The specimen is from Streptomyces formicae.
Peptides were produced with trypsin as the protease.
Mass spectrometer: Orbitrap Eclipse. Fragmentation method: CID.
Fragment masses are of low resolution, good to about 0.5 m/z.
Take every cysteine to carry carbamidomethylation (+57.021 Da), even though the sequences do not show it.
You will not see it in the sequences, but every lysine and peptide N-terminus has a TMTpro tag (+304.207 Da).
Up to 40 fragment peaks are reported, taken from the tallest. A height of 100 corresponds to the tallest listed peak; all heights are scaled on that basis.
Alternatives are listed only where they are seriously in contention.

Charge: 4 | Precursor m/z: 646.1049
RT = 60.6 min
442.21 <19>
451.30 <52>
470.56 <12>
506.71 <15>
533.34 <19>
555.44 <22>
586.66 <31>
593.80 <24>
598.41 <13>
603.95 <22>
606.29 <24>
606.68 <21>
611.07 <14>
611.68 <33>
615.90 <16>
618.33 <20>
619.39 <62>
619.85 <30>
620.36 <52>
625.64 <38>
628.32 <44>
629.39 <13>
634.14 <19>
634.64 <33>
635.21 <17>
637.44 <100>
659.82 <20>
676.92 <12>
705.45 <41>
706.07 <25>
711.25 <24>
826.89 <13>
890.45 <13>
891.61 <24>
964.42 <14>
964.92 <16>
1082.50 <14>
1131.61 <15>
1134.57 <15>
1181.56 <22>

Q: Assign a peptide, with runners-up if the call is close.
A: IHVGGDECPKDQWK
Chance of being right: 0.99

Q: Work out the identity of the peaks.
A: {"y2": 637.44, "y2-H2O": 619.39, "y1": 451.30, "y6++": 705.45, "b8++": 586.66, "b4 or b13+++": 711.25, "b2": 555.44, "b6++": 442.21, "b7++": 506.71, "y13++": 1082.50}

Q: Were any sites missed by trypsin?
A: The count is 1, after K10.

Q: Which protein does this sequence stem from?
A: beta-N-acetylhexosaminidase (KY5_3101c, A0A291Q8U4), residues 309 to 322.

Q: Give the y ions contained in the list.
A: y1, y2, y6 and y13.